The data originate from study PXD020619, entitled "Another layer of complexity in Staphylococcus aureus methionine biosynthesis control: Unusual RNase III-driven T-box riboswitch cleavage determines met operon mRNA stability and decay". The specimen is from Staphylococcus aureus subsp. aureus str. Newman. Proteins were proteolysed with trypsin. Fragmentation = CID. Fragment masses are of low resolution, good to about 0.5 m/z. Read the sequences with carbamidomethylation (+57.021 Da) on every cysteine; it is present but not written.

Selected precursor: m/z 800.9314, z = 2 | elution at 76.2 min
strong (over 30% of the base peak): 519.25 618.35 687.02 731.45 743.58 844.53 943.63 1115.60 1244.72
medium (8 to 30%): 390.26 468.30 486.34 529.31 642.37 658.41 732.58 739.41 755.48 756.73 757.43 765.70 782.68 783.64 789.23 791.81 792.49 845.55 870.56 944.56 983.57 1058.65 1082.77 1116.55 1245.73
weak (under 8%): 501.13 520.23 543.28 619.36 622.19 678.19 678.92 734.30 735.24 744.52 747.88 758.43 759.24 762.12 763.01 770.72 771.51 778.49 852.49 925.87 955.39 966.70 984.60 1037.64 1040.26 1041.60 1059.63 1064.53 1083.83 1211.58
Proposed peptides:
#1 DLKEGDVLLVENTR [0.99]
Modifications: none; Molecular formula: C68H117N19O25; Precursor mass error: +0.9 ppm; Matched intensity: 81%; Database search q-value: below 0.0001; Neutral mass: 1599.848 Da
Fragment annotation:
* 743.58 = y13++
* 687.02 = y12++
* 844.53 = y7
* 1244.72 = y11
* 1115.60 = y10
* 943.63 = y8
* 731.45 = y6
* 618.35 = y5
* 519.25 = y4
* 1245.73 = y11 isotope
* 658.41 = b6
* 1116.55 = y10 isotope
* 791.81 = parent-H2O++
* 1082.77 = b10
* 845.55 = y7 isotope
* 486.34 = b4
* 757.43 = b7
* 983.57 = b9
* 870.56 = b8
* 1058.65 = y9
* 944.56 = y8 isotope
* 732.58 = y6 isotope
* 739.41 = b7-H2O
* 468.30 = b4-H2O
* 390.26 = y3
* 1059.63 = y9 isotope
* 1211.58 = b11
* 852.49 = b8-H2O
* 520.23 = y4 isotope
* 543.28 = b5
* 619.36 = y5 isotope
* 984.60 = b9 isotope
* 1083.83 = b10 isotope
* 1041.60 = y9-NH3
* 758.43 = b7 isotope
* 966.70 = b9-NH3